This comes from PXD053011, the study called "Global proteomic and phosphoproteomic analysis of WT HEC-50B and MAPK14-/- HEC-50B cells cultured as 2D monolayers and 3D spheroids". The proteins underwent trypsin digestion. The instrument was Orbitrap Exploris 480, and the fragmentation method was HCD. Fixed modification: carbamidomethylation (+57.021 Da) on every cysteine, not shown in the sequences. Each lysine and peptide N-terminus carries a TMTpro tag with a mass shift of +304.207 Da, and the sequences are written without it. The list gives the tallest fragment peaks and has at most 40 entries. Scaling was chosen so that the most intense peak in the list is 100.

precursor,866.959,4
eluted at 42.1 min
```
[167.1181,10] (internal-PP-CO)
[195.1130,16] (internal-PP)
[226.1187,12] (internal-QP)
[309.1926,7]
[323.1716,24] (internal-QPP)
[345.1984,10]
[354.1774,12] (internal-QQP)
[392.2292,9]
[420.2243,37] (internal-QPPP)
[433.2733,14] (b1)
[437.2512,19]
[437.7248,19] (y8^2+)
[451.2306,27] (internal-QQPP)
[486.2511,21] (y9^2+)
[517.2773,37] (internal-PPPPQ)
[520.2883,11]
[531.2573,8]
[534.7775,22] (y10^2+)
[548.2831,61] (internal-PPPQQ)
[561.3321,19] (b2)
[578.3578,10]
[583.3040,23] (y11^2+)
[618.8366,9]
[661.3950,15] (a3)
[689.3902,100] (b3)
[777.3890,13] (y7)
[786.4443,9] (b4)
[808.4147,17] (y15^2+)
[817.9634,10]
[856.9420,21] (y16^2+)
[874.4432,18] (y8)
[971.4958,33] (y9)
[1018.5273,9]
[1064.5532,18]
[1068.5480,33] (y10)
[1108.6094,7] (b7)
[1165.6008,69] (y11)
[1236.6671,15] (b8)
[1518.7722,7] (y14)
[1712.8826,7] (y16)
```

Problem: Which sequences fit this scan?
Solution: QQQPPPQQPPPPQPPPQQPPPPPSYSPAR
Chance of being right: 99%